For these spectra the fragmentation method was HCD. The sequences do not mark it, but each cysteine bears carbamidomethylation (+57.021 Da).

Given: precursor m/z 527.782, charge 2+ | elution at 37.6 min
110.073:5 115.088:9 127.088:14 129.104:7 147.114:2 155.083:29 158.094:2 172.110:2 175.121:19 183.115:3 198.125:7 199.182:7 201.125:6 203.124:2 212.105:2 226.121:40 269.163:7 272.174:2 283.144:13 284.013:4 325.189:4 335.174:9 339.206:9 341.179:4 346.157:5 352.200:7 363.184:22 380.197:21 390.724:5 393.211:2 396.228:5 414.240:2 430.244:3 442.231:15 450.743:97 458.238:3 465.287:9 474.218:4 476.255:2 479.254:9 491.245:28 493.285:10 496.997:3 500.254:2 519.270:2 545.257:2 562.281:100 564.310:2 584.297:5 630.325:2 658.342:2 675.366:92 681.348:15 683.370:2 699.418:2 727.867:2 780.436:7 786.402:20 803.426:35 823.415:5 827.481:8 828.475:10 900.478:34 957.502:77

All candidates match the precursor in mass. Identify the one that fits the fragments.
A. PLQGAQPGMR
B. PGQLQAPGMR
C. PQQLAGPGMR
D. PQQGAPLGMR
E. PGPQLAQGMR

PGPQLAQGMR, listed as E. A count of matched b and y ions gives 6 for A, 9 for B, 5 for C, 5 for D and 13 for E.

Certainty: 99%
Identified fragments: 127.088: a2, 155.083: b2, 158.094: y1-NH3, 175.121: y1, 198.125: internal PQ-CO, 226.121: internal PQ, 283.144: internal GPQ, 339.206: internal PQL, 346.157: y3-NH3, 352.200: a4, 363.184: y3, 380.197: b4, 396.228: internal GPQL, 442.231: y8-NH3++, 450.743: y8++, 465.287: a5, 474.218: y4-NH3, 476.255: b5-NH3, 479.254: y9++, 491.245: y4, 493.285: b5, 519.270: prec-NH3++, 545.257: y5-NH3, 562.281: y5, 658.342: y6-NH3, 675.366: y6, 786.402: y7-NH3, 803.426: y7, 900.478: y8, 957.502: y9